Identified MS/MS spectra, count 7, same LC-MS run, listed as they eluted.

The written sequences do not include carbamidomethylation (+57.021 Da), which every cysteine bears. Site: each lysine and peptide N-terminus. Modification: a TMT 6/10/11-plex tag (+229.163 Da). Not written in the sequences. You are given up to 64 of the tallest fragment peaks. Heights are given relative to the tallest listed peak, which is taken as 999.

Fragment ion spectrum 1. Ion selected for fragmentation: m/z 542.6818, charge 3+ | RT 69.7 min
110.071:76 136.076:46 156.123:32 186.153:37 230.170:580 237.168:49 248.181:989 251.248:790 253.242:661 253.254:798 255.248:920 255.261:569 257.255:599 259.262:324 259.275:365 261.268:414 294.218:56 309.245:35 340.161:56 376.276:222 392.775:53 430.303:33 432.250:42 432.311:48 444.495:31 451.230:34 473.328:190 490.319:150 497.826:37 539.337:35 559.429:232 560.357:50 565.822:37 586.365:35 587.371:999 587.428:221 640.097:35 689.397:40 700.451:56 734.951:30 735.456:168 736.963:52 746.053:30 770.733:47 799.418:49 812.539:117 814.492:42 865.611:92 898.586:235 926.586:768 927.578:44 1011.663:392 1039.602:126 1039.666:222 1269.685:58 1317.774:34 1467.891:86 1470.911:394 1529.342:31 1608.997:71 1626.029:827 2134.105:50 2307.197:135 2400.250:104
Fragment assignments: y1 +K 376.276; y2 +N 490.319; y3 +P 587.371; y4 +I 700.451; y5 +N 814.492; y7 +PQ 1039.602; b1 +K 587.428; b1(2+) 294.218; b3 +PQ 812.539; b4 +N 926.586; b5 +I 1039.666; a1 559.429; a4 898.586; precursor 1626.029; int PQN 340.161; cleaved tag 230.170
ID: KPQNIPNK (99%)
Chemical formula: C65[13C]12H131N16[15N]3O18
Calculated mass: 1625.0233 Da
Precursor mass error: +0.2 ppm
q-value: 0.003
Protein: E3 ubiquitin-protein ligase (MGAL_10B043255, A0A8B6CWC4)
Protein positions: 477-484

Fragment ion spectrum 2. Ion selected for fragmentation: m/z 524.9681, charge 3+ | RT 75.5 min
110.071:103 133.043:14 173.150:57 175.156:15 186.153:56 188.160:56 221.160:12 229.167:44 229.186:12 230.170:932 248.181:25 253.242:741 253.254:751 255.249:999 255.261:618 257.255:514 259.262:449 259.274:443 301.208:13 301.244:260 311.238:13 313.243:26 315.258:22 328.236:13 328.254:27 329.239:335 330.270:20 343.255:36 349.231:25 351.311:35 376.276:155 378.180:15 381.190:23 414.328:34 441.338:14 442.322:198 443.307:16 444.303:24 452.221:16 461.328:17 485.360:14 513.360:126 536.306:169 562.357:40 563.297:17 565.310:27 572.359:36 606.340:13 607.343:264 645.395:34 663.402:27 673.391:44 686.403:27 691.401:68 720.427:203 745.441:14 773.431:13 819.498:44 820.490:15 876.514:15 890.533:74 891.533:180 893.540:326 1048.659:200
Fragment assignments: y1 +K 376.276; y2 +W 562.357; y3 +T 663.402; y7(2+) 565.310; b1 +L 343.255; b2 +T 444.303; b3 +Q 572.359; b4 +N 686.403; b5 +S 773.431; y3-H2O 645.395; a1 315.258; a5 745.441; H immonium 110.071; cleaved tag 230.170
ID: LTQNSHTWK (90%)
Chemical formula: C65[13C]8H115N17[15N]2O19
Calculated mass: 1571.8826 Da
Precursor mass error: -0.1 ppm
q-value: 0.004
Protein: E3 ubiquitin-protein ligase HUWE1 (MGAL_10B058464, A0A8B6D2Q9)
Protein positions: 1635-1643

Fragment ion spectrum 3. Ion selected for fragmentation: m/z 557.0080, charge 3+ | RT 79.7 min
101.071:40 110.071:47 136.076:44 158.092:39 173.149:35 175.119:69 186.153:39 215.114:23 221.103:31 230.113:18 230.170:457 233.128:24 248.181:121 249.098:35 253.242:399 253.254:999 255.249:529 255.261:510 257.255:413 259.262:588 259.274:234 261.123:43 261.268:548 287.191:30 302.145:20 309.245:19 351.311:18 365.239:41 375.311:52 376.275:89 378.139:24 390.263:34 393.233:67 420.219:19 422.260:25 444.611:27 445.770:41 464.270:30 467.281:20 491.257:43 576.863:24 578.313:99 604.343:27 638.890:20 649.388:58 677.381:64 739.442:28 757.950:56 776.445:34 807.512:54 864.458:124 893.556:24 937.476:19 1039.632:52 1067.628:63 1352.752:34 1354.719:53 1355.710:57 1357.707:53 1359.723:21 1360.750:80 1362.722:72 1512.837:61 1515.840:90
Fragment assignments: y1 +K 376.275; y3 +CK 893.556; y7(2+) 638.890; b1 +Y 393.233; b2 +A 464.270; b3 +N 578.313; b4 +V 677.381; b5 +V 776.445; a1 365.239; a4 649.388; Y immonium 136.076; cleaved tag 230.170
ID: YANVVCKK (90%)
Chemical formula: C67[13C]12H132N15[15N]3O18S
Calculated mass: 1668.0001 Da
Precursor mass error: +1.2 ppm
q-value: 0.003
Protein: Small ribosomal subunit protein uS13 (MGAL_10B015393, A0A8B6G0N3)
Protein positions: 40-47
Further peaks fit a co-eluting peptide: GYKPYIATSGR (3+), giving y1 175.119; y4 420.219; y5 491.257; y6 604.343; b3 807.512; y8 864.458; b5 1067.628

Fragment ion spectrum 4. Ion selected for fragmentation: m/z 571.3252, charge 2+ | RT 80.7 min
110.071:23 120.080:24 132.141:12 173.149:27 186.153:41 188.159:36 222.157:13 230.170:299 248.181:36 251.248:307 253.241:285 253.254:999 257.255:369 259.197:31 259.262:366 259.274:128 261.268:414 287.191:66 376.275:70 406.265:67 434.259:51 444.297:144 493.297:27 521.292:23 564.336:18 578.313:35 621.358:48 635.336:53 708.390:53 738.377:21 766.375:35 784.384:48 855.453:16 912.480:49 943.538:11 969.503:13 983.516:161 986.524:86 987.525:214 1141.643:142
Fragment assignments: y1 +K 376.275; y3 +GM 564.336; y4 +G 621.358; y5 +S 708.390; y6 +F 855.453; b1 +G 287.191; b2 +F 434.259; b3 +S 521.292; b4 +G 578.313; b5 +G 635.336; b6 +M 766.375; a1 259.197; a2 406.265; a3 493.297; a6 738.377; precursor 1141.643; F immonium 120.080; cleaved tag 230.170
ID: GFSGGMK (90%)
Chemical formula: C45[13C]8H86N10[15N]2O13S
Calculated mass: 1140.6367 Da
Precursor mass error: -0.8 ppm
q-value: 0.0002
Protein: acetyl-CoA carboxylase (MGAL_10B023808, A0A8B6GI21)
Protein positions: 2008-2014

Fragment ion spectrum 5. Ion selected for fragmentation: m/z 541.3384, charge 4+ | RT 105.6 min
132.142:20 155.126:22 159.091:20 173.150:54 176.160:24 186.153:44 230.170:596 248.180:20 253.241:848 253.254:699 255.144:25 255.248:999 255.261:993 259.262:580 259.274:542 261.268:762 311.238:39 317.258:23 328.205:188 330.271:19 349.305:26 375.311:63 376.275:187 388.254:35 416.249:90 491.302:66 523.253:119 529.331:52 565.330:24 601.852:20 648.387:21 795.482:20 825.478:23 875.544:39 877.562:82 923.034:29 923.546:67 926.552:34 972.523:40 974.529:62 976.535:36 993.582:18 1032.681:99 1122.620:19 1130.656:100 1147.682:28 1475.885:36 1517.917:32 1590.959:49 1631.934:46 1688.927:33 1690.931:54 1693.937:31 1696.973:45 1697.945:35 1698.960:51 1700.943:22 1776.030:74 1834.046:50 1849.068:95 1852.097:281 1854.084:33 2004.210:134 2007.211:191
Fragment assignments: y1 +K 376.275; y2 +D 491.302; y5 +ALK 1032.681; b1 +W 416.249; b2 +L 529.331; b5 +KED 1130.656; a1 388.254; W immonium 159.091; cleaved tag 230.170
ID: WLKEDALKDK (90%)
Chemical formula: C89[13C]16H172N18[15N]4O25
Calculated mass: 2161.3282 Da
Precursor mass error: -1.7 ppm
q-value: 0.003

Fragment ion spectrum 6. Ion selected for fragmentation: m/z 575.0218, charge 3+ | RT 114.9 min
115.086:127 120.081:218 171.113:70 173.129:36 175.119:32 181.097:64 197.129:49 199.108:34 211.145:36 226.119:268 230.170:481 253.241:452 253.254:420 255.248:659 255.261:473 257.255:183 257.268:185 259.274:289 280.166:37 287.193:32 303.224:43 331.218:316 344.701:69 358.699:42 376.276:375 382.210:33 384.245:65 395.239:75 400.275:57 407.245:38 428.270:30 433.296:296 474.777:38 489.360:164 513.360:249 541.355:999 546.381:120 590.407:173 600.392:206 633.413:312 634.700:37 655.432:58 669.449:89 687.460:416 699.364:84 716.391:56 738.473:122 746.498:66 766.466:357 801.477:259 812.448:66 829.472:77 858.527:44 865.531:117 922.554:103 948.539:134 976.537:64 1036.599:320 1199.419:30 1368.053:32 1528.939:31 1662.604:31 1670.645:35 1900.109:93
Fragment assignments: y1 +K 376.276; y2 +L 489.360; y3 +T 590.407; y4 +P 687.460; y6 +GN 858.527; b1 +T 331.218; b2 +P 428.270; b3 +L 541.355; b5 +PQ 766.466; b6 +V 865.531; b7 +G 922.554; b8 +N 1036.599; y3-NH3(2+) 287.193; y4-H2O 669.449; a1 303.224; a2 400.275; a3 513.360; a5 738.473; int PQVG 382.210; cleaved tag 230.170
ID: TPLPQVGNPTLK (99%)
Chemical formula: C73[13C]8H137N17[15N]2O21
Calculated mass: 1722.0446 Da
Precursor mass error: -0.6 ppm
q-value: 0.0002
Protein: Vitellogenin domain-containing protein (MGAL_10B068583, A0A8B6DJL7)
Protein positions: 1582-1593

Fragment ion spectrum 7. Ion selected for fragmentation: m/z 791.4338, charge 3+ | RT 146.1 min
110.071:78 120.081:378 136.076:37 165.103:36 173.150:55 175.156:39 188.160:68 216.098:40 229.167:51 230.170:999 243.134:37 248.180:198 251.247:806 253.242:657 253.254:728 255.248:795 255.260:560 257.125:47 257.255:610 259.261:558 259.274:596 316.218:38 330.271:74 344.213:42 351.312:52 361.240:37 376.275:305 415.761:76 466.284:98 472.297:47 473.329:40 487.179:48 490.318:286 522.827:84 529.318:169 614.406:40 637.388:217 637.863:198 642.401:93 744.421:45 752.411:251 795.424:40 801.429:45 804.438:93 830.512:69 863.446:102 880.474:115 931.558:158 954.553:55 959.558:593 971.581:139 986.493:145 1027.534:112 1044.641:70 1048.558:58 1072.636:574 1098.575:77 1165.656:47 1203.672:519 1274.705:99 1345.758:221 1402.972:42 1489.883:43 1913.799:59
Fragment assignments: y1 +K 376.275; y2 +N 490.318; y3 +F 637.388; y4 +D 752.411; y5 +Q 880.474; y6 +F 1027.534; y7 +A 1098.575; b1 +N 344.213; b3 +KE 830.512; b3(2+) 415.761; b4 +E 959.558; b5 +I 1072.636; b6 +M 1203.672; b7 +A 1274.705; b7(2+) 637.863; b8 +A 1345.758; y5-NH3 863.446; a1 316.218; a4 931.558; a5 1044.641; F immonium 120.081; cleaved tag 230.170
ID: NKEEIMAAFQDFNK (99%)
Chemical formula: C98[13C]12H173N22[15N]3O30S
Calculated mass: 2371.2815 Da
Precursor mass error: -0.8 ppm
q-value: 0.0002
Protein: ADP-ribosylation factor-like protein 15 (MGAL_10B050764, A0A8B6G0G1)
Protein positions: 181-194

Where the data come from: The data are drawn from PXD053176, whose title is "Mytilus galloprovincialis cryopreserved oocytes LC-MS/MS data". The origin of the sample is Mytilus galloprovincialis. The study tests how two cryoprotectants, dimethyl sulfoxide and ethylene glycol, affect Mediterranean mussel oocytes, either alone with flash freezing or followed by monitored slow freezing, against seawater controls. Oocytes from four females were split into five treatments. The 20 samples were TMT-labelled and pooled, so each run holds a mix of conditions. Proteolysis was carried out with trypsin. Instrument: LTQ Orbitrap Elite.